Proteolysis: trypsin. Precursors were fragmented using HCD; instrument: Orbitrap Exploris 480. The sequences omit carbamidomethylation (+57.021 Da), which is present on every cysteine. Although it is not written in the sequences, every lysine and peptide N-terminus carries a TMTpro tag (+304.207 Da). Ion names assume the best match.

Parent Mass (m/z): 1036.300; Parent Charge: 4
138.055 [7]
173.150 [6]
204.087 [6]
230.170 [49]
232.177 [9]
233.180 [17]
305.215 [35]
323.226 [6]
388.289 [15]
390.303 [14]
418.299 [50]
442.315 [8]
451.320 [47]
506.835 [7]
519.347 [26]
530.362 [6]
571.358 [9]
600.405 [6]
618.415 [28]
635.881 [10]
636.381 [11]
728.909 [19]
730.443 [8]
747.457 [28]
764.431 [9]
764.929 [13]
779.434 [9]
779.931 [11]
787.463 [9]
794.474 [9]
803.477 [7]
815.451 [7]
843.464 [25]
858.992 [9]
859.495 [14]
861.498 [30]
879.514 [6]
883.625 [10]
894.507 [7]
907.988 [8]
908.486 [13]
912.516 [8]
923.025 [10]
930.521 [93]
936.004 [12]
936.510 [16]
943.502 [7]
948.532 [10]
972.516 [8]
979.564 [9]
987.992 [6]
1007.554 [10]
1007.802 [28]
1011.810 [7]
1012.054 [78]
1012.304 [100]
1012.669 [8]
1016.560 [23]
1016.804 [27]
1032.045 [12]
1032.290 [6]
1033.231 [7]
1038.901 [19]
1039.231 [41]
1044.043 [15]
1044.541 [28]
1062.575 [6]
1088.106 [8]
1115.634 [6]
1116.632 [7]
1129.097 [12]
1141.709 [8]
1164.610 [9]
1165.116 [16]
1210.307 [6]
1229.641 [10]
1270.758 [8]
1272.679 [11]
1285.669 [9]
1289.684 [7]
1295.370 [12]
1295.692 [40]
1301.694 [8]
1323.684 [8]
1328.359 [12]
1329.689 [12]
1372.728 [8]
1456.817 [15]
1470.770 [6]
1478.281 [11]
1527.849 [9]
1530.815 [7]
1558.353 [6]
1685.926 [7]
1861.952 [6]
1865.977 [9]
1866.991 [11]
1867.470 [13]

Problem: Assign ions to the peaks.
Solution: 451.320 y(1) +K | 883.625 y(2) +K | 442.315 y(2)^2 | 1012.669 y(3) +E | 506.835 y(3)^2 | 1141.709 y(4) +E | 571.358 y(4)^2 | 1270.758 y(5) +E | 635.881 y(5)^2 | 1456.817 y(7) +GE | 728.909 y(7)^2 | 1527.849 y(8) +A | 764.431 y(8)^2 | 936.004 y(12)^2 | 1044.043 y(14)^2 +SE | 1129.097 y(16)^2 +GI | 1164.610 y(17)^2 +A | 1038.901 y(21)^3 | 418.299 b(1) +L | 519.347 b(2) +T | 618.415 b(3) +V | 747.457 b(4) +E | 861.498 b(5) +N | 779.434 b(8)^2 +S(+79.97)PK | 1685.926 b(9) +Q | 843.464 b(9)^2 | 907.988 b(10)^2 +E | 943.502 b(11)^2 +A | 1165.116 b(16)^2 | 600.405 b(3)-18 | 930.521 b(6)-98 | 730.443 b(8)-98^2 | 794.474 b(9)-98^2 | 858.992 b(10)-98^2 | 894.507 b(11)-98^2 | 923.025 b(12)-98^2 | 979.564 b(13)-98^2 | 390.303 a(1) | 1011.810 precursor-98^4 | 1032.045 precursor-17^4 | 530.362 internal PK | 787.463 internal PKQE | 305.215 intact tag | 636.381 y(5)^2 13C | 764.929 y(8)^2 13C | 779.931 b(8)^2 13C | 859.495 b(10)-98^2 13C | 908.486 b(10)^2 13C | 936.510 y(12)^2 13C | 1032.290 precursor-17^4 13C | 1039.231 y(21)^3 13C | 1044.541 y(14)^2 13C

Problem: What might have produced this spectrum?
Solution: LTVENS(+79.97)PKQEAGISEGQGTAGEEEEKK
Confidence: 99%

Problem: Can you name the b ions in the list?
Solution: b1, b2, b3, b4, b5, b8, b9, b10, b11 and b16.

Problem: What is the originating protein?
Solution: Density-regulated protein (DENR, O43583), residues 68 to 94.